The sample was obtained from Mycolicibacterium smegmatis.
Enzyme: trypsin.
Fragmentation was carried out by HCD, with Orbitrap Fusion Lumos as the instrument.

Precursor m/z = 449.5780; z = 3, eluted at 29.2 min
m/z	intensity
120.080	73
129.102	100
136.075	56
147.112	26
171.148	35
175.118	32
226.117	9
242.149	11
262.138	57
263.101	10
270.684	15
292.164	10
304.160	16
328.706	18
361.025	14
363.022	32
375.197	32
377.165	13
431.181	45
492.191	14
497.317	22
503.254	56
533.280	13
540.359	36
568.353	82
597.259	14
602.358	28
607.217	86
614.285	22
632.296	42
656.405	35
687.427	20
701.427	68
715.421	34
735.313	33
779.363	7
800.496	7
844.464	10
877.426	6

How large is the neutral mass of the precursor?
1345.712 Da; that is (m/z − 1.00728) times 3.

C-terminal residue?
Arginine [R].

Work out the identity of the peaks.
y1 +R 175.12
y2 +E 304.16
y3 +A 375.20
y4 +Q 503.25
y5 +E 632.30
y6 +F 779.36
b5 497.32
b6 +A 568.35
b7 +F 715.42
b8 +E 844.46
y5-H2O 614.29
a6 540.36
a7 687.43
internal-LGA 242.15
F immonium 120.08

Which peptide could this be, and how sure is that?
GRILGAFEQAER, probability 0.99

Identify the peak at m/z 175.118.
At m/z 175.118: y1, corresponding to the last residue (R), charge 1+.

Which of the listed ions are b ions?
b5, b6, b7 and b8.

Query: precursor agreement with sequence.
The mass error is +1.4 ppm, as the calculated m/z is 449.5774.

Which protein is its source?
NADH:ubiquinone reductase (non-electrogenic) (ndh, A0QYD6), residues 146 to 157.